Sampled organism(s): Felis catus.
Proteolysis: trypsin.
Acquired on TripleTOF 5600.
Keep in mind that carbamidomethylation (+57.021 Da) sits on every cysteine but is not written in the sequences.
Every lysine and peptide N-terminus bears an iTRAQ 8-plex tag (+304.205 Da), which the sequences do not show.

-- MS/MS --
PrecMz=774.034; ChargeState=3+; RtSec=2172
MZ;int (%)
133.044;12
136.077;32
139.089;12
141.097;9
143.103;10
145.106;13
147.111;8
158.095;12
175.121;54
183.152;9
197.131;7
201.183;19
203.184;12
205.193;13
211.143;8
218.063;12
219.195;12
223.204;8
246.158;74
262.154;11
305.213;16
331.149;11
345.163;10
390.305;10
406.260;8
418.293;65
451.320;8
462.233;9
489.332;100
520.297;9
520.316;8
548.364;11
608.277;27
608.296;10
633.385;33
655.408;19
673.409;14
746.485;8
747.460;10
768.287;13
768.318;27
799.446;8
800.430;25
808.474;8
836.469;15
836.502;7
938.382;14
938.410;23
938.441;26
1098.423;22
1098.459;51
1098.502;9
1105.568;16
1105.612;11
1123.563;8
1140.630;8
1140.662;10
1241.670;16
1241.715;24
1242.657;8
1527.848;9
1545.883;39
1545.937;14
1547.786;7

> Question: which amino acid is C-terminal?
R, that is, arginine.

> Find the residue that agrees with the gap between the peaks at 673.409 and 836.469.
gap=163.060; residue=tyrosine (Y); residue mass=163.063

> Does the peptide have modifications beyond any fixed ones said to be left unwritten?
No modification to report.

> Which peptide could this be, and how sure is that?
LAPSYEGTVCGLCGNFDR (prob. 99%)

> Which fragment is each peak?
* 175.12 = y1
* 608.28 = y5
* 768.32 = y6
* 938.41 = y8
* 1098.46 = y9
* 418.29 = b1
* 489.33 = b2
* 673.41 = b4
* 836.47 = b5
* 158.10 = y1-NH3
* 655.41 = b4-H2O
* 1105.57 = b8-H2O
* 390.31 = a1
* 133.04 = C(cam) immonium
* 136.08 = Y immonium
* 305.21 = tag ion

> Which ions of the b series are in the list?
b1, b2, b4 and b5.